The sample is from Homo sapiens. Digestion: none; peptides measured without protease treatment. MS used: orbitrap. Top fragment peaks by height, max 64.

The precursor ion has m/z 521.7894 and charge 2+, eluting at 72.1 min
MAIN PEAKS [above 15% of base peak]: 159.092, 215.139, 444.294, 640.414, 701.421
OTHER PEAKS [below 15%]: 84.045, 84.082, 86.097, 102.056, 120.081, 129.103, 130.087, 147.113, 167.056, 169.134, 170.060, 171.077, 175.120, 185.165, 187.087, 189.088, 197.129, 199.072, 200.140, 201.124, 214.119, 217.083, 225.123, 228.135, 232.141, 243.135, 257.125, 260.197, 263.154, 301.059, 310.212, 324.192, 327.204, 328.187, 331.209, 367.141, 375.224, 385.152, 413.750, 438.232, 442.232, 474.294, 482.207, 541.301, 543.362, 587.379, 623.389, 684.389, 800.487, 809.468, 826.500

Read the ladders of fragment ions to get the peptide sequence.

A neutral mass of 1041.564 Da follows from the precursor at m/z 521.7894 with charge 2+.

The y-ion series, read from the C-terminus, with a start of 19.018 (water plus a proton):
y1 175.120: +156.102 = R
y2 232.141: +57.021 = G
y3 331.209: +99.068 = V
y4 444.294: +113.085 = L/I
y5 543.362: +99.068 = V
y6 640.414: +97.052 = P
y7 826.500: +186.086 = W
From the last y ion up to MH+: 216.07 = possibly D + T, or E + S (order not shown)

What the steps support is <216.07>WPVLVGR; they leave the rest open. Read L as L or I.

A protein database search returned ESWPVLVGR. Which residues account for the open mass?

- ES: calculated 216.075, observed 216.07
Peptide mass: 1041.561 Da (calculated).

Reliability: 0.99
Peak identities: immonium E-H2O 84.05, immonium L/I 86.10, a1 102.06, immonium W 159.09, PV-CO internal 169.13, y1 175.12, a2 189.09, PV internal 197.13, b2-H2O 199.07, b2 217.08, y2 232.14, PVL internal 310.21, y3 331.21, b3-H2O 385.15, y7 2+ 413.75, y4 444.29, b4-H2O 482.21, y5 543.36, y6-NH3 623.39, y6 640.41, y7-NH3 809.47, y7 826.50